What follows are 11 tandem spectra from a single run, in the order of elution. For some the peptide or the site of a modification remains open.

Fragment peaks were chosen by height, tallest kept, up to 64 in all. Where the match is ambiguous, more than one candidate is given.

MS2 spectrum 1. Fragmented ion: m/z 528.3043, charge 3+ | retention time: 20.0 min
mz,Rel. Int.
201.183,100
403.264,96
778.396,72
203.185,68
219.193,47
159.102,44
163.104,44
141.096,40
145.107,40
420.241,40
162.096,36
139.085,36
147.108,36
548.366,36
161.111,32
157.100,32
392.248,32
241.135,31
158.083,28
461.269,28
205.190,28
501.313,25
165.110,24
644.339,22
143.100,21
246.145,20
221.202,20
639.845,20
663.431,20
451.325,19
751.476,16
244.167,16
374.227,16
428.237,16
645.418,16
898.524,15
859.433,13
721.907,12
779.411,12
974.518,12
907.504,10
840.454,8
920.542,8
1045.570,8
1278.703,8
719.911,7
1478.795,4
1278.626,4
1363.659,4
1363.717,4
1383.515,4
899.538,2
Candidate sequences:
1. (itraq8)-SSPSDTRPK(itraq8)	0.75
2. none of these	0.25
Annotated peaks:
392.248 → b1
403.264 → y4++
451.325 → y1
461.269 → b2-H2O
548.366 → y2
778.396 → b5
920.542 → y5

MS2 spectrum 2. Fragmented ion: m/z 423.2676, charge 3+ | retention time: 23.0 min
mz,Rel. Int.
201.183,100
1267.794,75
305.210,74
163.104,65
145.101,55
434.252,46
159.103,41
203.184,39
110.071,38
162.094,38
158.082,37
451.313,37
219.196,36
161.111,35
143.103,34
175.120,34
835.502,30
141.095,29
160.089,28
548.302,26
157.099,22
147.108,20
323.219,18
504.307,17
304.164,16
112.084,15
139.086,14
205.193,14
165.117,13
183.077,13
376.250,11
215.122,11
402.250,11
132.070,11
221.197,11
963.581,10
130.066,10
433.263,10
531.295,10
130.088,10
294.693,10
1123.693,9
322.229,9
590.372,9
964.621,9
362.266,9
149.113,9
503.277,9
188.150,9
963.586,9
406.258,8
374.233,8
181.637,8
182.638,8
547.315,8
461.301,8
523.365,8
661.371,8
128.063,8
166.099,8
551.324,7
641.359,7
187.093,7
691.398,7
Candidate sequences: no confident match

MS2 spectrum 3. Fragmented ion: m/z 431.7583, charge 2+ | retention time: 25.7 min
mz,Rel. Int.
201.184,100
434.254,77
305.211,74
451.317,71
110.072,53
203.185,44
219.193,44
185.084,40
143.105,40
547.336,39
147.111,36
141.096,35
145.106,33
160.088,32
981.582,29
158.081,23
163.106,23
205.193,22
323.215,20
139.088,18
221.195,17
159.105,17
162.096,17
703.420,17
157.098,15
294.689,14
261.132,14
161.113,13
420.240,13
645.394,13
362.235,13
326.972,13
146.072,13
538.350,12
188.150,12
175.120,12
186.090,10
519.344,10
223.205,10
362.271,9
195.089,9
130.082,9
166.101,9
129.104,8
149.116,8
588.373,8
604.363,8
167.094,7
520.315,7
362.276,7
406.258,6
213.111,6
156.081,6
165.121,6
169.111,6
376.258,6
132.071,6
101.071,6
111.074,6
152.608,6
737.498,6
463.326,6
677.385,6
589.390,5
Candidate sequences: no reliable match

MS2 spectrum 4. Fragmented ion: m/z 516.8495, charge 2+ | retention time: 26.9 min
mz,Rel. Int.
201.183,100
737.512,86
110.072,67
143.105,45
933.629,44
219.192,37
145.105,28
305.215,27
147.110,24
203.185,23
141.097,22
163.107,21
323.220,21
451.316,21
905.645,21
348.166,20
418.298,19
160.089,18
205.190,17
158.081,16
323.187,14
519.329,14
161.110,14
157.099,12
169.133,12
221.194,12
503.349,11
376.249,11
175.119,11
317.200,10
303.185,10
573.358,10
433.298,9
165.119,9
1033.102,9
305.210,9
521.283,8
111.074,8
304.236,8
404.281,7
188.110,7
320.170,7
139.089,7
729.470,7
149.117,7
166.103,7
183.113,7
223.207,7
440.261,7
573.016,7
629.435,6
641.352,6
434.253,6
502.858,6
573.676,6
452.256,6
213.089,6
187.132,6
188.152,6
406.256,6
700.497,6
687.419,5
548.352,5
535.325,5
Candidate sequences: no confident match

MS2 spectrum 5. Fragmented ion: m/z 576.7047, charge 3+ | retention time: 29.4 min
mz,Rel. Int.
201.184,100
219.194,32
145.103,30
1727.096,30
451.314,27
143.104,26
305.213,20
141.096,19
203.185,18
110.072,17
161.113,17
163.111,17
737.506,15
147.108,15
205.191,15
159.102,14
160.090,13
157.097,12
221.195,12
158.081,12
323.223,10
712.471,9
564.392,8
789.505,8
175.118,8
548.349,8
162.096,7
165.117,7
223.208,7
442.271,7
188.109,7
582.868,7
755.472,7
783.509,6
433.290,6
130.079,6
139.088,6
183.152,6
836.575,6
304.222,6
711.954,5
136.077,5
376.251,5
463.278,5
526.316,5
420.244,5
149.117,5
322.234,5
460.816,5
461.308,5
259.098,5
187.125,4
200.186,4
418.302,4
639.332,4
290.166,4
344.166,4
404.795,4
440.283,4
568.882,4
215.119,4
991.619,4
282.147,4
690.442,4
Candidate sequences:
1. (itraq8)-K(itraq8)QEGLLK(itraq8)	0.60
2. none of these	0.40
Annotated peaks:
305.213 → tag ion
433.290 → b2++
451.314 → y1
526.316 → b4++
564.392 → y2
582.868 → b5++
737.506 → b1
991.619 → y6

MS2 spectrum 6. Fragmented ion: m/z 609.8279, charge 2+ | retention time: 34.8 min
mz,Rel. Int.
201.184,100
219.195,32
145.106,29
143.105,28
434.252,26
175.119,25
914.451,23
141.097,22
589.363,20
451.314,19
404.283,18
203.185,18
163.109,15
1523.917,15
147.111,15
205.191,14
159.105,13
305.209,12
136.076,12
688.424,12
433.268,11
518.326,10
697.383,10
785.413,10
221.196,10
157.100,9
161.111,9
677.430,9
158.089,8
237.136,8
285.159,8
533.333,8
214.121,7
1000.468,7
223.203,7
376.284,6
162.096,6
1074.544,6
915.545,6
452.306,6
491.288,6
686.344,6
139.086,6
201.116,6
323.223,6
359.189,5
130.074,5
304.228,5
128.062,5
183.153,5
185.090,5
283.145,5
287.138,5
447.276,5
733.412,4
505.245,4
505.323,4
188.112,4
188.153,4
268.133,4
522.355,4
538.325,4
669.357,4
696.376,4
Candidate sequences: unknown

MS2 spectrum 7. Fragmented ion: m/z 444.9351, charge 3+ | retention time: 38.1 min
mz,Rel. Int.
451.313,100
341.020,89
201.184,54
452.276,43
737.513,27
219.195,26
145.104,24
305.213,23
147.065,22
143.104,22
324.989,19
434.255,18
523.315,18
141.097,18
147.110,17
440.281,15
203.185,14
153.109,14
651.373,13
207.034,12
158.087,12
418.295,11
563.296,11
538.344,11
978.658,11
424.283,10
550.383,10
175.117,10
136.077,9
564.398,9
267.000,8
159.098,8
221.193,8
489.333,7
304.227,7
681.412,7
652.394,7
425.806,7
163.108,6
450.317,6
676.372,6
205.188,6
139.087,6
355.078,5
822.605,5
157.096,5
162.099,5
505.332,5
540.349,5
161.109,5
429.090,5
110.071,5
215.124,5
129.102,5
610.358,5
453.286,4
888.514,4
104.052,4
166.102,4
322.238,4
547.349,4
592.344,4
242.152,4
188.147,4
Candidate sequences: unidentified

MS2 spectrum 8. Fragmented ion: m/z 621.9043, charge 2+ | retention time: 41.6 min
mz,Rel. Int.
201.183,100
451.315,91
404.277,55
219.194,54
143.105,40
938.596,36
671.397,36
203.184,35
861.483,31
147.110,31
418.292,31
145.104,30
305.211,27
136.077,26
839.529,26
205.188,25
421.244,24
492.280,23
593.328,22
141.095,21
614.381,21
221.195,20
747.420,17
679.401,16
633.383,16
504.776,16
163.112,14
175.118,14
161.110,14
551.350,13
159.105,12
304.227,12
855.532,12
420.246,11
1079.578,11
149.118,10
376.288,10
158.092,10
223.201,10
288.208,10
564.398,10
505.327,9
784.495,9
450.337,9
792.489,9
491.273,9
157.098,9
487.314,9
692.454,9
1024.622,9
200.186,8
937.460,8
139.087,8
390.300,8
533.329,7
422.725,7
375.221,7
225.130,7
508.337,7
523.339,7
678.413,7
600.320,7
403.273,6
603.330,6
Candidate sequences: no reliable match

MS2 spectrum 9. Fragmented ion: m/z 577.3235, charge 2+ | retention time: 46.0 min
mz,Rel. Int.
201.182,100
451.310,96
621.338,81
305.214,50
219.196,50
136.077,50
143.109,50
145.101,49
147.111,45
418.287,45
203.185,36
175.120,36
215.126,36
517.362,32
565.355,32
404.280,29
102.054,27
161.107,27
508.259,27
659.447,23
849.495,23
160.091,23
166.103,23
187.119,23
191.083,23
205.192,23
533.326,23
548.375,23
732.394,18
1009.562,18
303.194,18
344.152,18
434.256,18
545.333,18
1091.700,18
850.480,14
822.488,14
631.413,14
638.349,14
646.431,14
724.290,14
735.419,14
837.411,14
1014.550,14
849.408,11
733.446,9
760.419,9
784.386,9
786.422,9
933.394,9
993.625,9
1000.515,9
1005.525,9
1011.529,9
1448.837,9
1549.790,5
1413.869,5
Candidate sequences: none found

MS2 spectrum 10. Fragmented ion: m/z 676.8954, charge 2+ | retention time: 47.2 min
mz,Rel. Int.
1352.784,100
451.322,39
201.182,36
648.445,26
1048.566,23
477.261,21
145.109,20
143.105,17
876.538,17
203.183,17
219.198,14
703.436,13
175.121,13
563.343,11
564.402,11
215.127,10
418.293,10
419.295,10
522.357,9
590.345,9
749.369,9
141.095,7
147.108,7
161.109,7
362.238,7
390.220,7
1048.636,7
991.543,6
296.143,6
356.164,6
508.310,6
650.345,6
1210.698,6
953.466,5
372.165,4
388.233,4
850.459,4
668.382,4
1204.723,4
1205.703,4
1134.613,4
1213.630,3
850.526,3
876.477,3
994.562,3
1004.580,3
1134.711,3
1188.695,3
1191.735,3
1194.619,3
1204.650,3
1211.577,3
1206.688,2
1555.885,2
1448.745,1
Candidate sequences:
1. (itraq8)-GDLLFLTNR	0.55
2. none of these	0.45
Annotated peaks:
175.121 → y1
362.238 → b1
477.261 → b2
590.345 → b3
668.382 → p-NH3++
703.436 → b4
876.538 → y7

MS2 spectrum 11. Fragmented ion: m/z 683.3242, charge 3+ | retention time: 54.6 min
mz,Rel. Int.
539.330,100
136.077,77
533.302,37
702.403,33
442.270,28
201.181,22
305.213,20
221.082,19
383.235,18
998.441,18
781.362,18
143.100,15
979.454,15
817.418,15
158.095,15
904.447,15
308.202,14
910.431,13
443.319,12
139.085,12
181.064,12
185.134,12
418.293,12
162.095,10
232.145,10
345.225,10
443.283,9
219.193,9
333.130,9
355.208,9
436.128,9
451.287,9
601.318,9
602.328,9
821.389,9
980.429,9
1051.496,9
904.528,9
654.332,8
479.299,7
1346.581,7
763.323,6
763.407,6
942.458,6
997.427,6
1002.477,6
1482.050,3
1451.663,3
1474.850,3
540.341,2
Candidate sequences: unassigned

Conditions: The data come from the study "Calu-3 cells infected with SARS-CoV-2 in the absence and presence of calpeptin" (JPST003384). The sample analysed here came from Homo sapiens. Conditions of this sample: strain: Calu-3; material: cells. Protease for the digest: trypsin. Which instrument? TripleTOF 5600.